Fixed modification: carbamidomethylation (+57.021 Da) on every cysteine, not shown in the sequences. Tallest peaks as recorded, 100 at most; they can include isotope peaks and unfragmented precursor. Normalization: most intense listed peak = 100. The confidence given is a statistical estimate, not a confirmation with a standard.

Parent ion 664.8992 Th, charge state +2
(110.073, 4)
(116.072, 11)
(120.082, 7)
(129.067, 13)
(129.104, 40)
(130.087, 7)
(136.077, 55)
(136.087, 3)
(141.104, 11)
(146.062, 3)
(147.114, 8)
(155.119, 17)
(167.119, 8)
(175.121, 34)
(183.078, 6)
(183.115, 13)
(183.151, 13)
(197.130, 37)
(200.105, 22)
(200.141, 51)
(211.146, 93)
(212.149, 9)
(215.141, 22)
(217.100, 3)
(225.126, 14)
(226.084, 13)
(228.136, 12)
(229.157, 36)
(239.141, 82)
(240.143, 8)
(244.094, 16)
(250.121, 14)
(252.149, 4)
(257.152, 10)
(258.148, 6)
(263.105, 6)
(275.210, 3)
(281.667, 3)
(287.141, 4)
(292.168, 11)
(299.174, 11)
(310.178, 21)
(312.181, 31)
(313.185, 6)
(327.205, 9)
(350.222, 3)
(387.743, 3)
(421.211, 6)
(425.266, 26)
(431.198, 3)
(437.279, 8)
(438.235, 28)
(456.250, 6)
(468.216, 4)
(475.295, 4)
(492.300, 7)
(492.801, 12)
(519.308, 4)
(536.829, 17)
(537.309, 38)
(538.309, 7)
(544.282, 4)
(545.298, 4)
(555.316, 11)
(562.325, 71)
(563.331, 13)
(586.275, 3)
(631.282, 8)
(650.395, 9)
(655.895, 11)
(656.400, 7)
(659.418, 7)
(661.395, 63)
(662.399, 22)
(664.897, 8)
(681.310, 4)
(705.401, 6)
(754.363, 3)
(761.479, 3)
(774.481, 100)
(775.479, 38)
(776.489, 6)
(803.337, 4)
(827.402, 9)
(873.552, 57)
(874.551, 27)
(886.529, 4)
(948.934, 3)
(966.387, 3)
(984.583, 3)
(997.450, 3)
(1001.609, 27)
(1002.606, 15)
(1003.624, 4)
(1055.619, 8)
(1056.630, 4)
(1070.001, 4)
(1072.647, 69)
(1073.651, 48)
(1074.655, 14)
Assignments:
- y1 +R, 175.121
- y2 +H, 312.181
- y3 +L, 425.266
- y4 +H, 562.325
- y5 +V, 661.395
- y6 +L, 774.481
- y6²⁺, 387.743
- y7 +V, 873.552
- y7²⁺, 437.279
- y8 +Q, 1001.609
- y9 +A, 1072.647
- y9²⁺, 536.829
- b2 +[Acetyl]-TI, 257.152
- b4 +AQ, 456.250
- b5 +V, 555.316
- y4-NH3, 545.298
- y8-NH3, 984.583
- y9-NH3, 1055.619
- b2-H2O, 239.141
- b3-H2O, 310.178
- b4-H2O, 438.235
- b5-H2O, 537.309
- b6-H2O, 650.395
- b8-H2O, 886.529
- a1, 116.072
- a2, 229.157
- precursor-H2O²⁺, 655.895
- precursor²⁺, 664.897
- int(AQ), 200.105
- int(QV-CO), 200.141
- int(QV), 228.136
- int(AQV), 299.174
- int(LVH), 350.222
- imm(H), 110.073
- b2-H2O 13C, 240.143
- y2 13C, 313.185
- b5-H2O 13C, 538.309
- y4 13C, 563.331
- precursor-H2O²⁺ 13C, 656.400
- y5 13C, 662.399
- y6 13C, 775.479
- y6 13C2, 776.489
- y7 13C, 874.551
- y8 13C, 1002.606
- y9-NH3 13C, 1056.630
- y9 13C, 1073.651
- y9 13C2, 1074.655
Potential peptides:
- [Acetyl]-TIAQVLVHLHR [99%]
Calculated mass: 1327.7725 Da; Mass error: +8.6 ppm; Explained intensity: 66%; Source protein: Gamma-soluble NSF attachment protein (NAPG, Q99747); Taxon: Homo sapiens; Stretches of unproven order: T1-I2

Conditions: In terms of species, the sample is from Homo sapiens. Enzyme used for proteolysis: trypsin. Fragmentation used: HCD.